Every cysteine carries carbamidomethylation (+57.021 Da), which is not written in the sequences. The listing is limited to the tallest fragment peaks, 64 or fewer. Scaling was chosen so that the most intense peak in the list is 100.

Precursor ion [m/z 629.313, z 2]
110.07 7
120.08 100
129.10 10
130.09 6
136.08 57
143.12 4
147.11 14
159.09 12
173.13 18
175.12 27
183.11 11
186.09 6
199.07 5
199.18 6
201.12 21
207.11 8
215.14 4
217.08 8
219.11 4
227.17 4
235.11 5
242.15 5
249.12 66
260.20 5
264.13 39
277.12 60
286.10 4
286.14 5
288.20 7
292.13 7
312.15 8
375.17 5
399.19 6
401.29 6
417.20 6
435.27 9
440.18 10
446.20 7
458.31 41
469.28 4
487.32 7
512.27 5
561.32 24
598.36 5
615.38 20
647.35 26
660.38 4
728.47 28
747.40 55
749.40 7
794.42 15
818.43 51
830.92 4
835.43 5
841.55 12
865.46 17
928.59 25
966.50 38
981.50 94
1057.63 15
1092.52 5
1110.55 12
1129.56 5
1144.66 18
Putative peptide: FEYAWCLIR
Assignment confidence: probable, 90%
Molecular formula: C60H84N14O14S | Matched intensity: 53% | Bond coverage: 8 of 8 | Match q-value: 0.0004 | Measured neutral mass: 1256.611 Da
Peak identities:
110.07 7 unassigned
120.08 100 immonium F
129.10 10 unassigned
130.09 6 unassigned
136.08 57 immonium Y
143.12 4 unassigned
147.11 14 unassigned
159.09 12 immonium W
173.13 18 unassigned
175.12 27 y1
183.11 11 unassigned
186.09 6 unassigned
199.07 5 unassigned
199.18 6 internal-LI-CO
201.12 21 unassigned
207.11 8 internal-YA-CO
215.14 4 unassigned
217.08 8 unassigned
219.11 4 unassigned
227.17 4 internal-LI
235.11 5 internal-YA
242.15 5 unassigned
249.12 66 a2
260.20 5 unassigned
264.13 39 unassigned
277.12 60 b2
286.10 4 unassigned
286.14 5 unassigned
288.20 7 y2
292.13 7 unassigned
312.15 8 unassigned
375.17 5 unassigned
399.19 6 unassigned
401.29 6 y3
417.20 6 unassigned
435.27 9 unassigned
440.18 10 b3
446.20 7 unassigned
458.31 41 unassigned
469.28 4 unassigned
487.32 7 unassigned
512.27 5 unassigned
561.32 24 y4
598.36 5 unassigned
615.38 20 unassigned
647.35 26 unassigned
660.38 4 unassigned
728.47 28 unassigned
747.40 55 y5
749.40 7 unassigned
794.42 15 unassigned
818.43 51 y6
830.92 4 unassigned
835.43 5 unassigned
841.55 12 unassigned
865.46 17 unassigned
928.59 25 unassigned
966.50 38 unassigned
981.50 94 y7
1057.63 15 unassigned
1092.52 5 unassigned
1110.55 12 y8
1129.56 5 unassigned
1144.66 18 unassigned
Looks chimeric with: LSESLIQNLIK, charge 2, m/z 629.37; its peaks: y1 147.11, b2 201.12, y2 260.20, b4 417.20, y4 487.32, y5 615.38, y6 728.47, y7 841.55, y8 928.59, y9 1057.63, y10 1144.66

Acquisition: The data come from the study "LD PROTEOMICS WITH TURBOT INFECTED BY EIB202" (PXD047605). The sample was sourced from Scophthalmus maximus. Conditions of this sample: material: liver lipid droplets; time: 48 hours post-injection; treatment: PBS injection (control). For digestion, trypsin was used. Which instrument and fragmentation? Q Exactive HF and HCD.